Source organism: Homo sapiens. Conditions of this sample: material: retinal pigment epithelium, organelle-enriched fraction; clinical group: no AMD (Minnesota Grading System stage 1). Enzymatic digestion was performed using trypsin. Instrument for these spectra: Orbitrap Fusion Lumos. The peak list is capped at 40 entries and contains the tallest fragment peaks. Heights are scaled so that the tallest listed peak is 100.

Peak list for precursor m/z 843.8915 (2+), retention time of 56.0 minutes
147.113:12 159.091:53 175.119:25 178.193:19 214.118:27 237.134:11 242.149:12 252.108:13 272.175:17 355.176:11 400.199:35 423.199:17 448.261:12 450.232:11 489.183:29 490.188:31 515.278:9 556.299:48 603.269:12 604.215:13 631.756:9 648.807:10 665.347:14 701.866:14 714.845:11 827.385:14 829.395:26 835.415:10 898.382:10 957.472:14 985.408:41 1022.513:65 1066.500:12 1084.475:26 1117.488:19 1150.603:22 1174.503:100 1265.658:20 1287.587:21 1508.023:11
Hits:
* VNWIGC[Carbamidomethyl]QGSEPHFR - 0.99
Mass error: -2.9 ppm | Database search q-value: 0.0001 | From protein: Sulfhydryl oxidase 1 (QSOX1, O00391) | Order not fixed by the main ion series: V1-N2, C6-Q7, G8-E10, P11-F13
Peaks accounted for: W immonium = 159.091 | y1+ = 175.119 | b2+ = 214.118 | b3+ = 400.199 | y4+ = 556.299 | y7+ = 829.395 | b8-NH3+ = 898.382 | y9+ = 1117.488 | y10+ = 1174.503 | y11+ = 1287.587
Probable co-eluting peptide: GEVHNKPSGFWGMIK, 2+, precursor 843.92. Ions: y1+ = 147.113 | b4+ = 423.199 | y4+ = 448.261 | y9+ = 1022.513 | y10+ = 1150.603